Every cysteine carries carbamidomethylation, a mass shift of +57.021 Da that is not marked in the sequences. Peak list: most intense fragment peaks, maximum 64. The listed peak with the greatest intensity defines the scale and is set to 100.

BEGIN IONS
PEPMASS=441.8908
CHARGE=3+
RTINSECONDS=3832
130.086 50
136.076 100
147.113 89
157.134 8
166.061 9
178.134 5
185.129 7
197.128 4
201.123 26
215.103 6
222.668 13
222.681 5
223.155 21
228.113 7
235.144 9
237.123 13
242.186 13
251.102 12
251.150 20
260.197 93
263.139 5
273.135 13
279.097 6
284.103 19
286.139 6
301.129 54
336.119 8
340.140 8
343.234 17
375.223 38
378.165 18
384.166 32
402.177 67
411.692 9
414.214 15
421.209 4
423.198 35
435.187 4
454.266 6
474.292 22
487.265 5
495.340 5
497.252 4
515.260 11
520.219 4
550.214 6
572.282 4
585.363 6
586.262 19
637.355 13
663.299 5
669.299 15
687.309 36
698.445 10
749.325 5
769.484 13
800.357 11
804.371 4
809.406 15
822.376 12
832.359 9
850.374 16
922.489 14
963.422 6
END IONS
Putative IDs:
* TYHIGDYVDIK, probability 0.99
PTMs: none; Formula: C61H90N14O19; Calculated monoisotopic mass: 1322.6507 Da; Share of listed intensity explained: 79%; Backbone bonds with an ion: 8 of 10; Protein match: 60S ribosomal protein L21-1 (KK1_010907, A0A151TX55); Residues: 33-43; Neutral mass: 1322.651 Da; Order not fixed by the main ion series: T1-H3
What each peak is: y1-NH3 130.086, Imm-Y 136.076, y1 147.113, int(VD) 215.103, int(HI-CO) 223.155, int(YV-CO) 235.144, a2 237.123, y2-H2O 242.186, int(DY-CO) 251.102, int(HI) 251.150, y2 260.197, int(YV) 263.139, int(YH-CO) 273.135, int(DY) 279.097, int(IGD) 286.139, int(YH) 301.129, int(GDY) 336.119, y3 375.223, int(DYV) 378.165, b3-H2O 384.166, b3 402.177, int(YHI) 414.214, int(HIGD) 423.198, int(GDYV) 435.187, y4 474.292, a4 487.265, b4-H2O 497.252, b4 515.260, b5 572.282, y5 637.355, b6-H2O 669.299, b6 687.309, y7 809.406, a7 822.376, b7-H2O 832.359, b7 850.374, y8 922.489
Apparently also in the isolation window: IALIEPVK/2 at m/z 441.79, with b2 185.129, y3 343.234, y5 585.363, y6 698.445, y7 769.484

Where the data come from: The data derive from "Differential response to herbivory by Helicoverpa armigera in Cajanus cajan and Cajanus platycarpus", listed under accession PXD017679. Sample species: Cajanus cajan. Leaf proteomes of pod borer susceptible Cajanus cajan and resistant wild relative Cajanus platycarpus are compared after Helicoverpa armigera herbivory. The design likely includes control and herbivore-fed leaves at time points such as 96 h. Conditions of this sample: material: leaf. Proteolysis was carried out with trypsin. Instrument = Q Exactive HF.